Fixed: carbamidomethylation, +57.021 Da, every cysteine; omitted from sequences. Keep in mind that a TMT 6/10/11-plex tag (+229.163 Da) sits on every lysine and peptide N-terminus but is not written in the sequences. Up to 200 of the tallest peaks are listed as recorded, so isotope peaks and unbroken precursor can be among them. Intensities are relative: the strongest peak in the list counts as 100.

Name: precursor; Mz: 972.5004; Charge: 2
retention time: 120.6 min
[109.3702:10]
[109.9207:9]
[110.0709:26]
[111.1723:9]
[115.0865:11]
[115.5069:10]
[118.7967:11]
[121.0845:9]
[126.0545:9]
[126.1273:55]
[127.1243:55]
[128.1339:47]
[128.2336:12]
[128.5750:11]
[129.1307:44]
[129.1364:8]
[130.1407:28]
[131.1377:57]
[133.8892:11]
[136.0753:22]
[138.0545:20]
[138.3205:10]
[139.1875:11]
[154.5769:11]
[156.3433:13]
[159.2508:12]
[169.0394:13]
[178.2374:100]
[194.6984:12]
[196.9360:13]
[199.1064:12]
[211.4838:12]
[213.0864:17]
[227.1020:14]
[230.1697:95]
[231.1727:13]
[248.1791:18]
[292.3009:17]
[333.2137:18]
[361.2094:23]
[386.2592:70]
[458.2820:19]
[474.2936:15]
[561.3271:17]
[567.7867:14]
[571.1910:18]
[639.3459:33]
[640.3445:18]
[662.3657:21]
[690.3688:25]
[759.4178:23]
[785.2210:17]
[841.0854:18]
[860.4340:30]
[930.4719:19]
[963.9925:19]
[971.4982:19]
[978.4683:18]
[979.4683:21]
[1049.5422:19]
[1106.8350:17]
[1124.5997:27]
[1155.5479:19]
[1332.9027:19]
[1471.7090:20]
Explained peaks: 639.35: y5 | 361.21: b1 | 474.29: b2 | 561.33: b3 | 690.37: b4 | 333.21: a1 | 963.99: precursor-NH3²⁺ | 136.08: Y immonium | 230.17: cleaved tag | 126.13: reporter ion | 127.12: reporter ion | 128.13: reporter ion | 129.13: reporter ion | 129.14: reporter ion | 130.14: reporter ion | 131.14: reporter ion | 231.17: cleaved tag isotope | 640.34: y5 isotope
Candidate sequences: {"MISEVTGGVSDTISYR": "90%"}
Elemental formula: C80[13C]4H139N20[15N]O29S
Error: -0.5 ppm
Share of listed intensity explained: 41%
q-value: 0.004
Protein match: Allograft inflammatory factor 1 like (AIF1L, A0ABI8APK7)
Protein's organism: Felis catus
Measured neutral mass: 1942.986 Da

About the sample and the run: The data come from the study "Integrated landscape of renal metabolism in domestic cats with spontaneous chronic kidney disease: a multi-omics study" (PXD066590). The sample originates from Felis catus. Sample conditions: material: kidney cortex. Peptides were generated by digestion with trypsin. The mass spectrometer was Orbitrap Fusion Lumos.